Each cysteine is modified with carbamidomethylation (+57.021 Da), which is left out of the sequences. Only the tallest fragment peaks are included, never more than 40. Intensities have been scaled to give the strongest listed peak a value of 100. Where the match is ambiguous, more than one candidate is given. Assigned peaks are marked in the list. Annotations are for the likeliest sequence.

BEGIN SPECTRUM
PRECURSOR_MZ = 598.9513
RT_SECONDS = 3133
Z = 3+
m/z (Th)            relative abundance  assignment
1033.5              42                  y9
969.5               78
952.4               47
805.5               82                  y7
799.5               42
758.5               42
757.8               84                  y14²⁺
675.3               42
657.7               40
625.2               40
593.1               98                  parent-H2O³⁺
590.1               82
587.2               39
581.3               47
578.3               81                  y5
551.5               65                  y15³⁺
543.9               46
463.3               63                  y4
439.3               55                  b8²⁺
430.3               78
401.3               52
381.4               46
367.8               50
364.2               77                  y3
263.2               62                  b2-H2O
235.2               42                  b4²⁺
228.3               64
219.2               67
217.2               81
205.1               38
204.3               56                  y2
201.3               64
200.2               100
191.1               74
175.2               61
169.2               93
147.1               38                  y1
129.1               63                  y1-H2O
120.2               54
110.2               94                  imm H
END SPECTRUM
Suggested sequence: [+42.0106]-THSTVGHDLNLDVCGK
Match probability: 0.90
Chemical formula: C74H119N23O27S
Theoretical neutral mass: 1793.8366 Da
Mass error: -2.5 ppm
Explained intensity: 41%
Bonds covered: 11 of 15
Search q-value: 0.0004
Order taken from the database: S3-T4, V5-H7, N10-L11

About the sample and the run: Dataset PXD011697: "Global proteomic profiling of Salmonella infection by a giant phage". Sample conditions: organism: Salmonella enterica serovar Typhimurium; material: cells; medium: M9CA medium with glucose. Proteins were proteolysed with trypsin. The mass spectrometer was Orbitrap Fusion Lumos. MS2 resolution: low (0.5 m/z tolerance).